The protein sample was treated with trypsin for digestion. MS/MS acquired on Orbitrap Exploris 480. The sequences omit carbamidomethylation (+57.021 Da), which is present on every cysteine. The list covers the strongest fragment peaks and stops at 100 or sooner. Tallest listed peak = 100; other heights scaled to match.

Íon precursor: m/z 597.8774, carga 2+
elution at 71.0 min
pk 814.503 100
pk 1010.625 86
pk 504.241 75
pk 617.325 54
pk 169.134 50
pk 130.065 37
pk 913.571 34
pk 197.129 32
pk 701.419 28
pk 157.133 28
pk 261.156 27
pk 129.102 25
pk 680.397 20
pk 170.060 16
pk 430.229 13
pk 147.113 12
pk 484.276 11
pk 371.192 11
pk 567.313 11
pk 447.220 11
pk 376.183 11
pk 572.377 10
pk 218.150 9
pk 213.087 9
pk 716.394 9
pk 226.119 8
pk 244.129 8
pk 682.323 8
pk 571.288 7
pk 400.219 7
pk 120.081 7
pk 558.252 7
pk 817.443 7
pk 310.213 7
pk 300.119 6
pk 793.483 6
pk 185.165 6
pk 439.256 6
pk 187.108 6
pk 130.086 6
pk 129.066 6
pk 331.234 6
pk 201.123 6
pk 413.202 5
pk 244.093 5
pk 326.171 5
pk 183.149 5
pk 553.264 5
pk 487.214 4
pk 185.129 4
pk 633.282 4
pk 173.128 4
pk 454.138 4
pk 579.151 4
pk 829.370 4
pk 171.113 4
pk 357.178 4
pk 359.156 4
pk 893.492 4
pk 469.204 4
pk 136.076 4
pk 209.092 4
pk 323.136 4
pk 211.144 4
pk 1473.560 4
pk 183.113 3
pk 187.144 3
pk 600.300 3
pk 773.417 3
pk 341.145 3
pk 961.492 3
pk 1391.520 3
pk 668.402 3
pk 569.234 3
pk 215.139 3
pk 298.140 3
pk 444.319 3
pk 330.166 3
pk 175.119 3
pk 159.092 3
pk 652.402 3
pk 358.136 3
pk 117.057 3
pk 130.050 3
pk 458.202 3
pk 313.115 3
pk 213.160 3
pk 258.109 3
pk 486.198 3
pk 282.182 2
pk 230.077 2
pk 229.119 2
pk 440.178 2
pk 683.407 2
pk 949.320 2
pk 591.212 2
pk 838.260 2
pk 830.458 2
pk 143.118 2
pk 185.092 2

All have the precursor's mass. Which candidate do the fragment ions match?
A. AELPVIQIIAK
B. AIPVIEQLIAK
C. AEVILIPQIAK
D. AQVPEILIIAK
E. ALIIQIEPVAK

B - AIPVIEQLIAK.

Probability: 0.99
Fragment annotation: 129.102 -> y1-H2O, 130.086 -> y1-NH3, 147.113 -> y1, 157.133 -> a2, 185.129 -> b2, 201.123 -> y2-NH3, 218.150 -> y2, 282.182 -> b3, 310.213 -> internal IPV, 331.234 -> y3, 371.192 -> internal IEQ, 439.256 -> internal PVIE, 444.319 -> y4, 484.276 -> internal IEQL, 567.313 -> internal PVIEQ, 572.377 -> y5, 680.397 -> internal PVIEQL, 683.407 -> y6-H2O, 701.419 -> y6, 814.503 -> y7, 913.571 -> y8, 1010.625 -> y9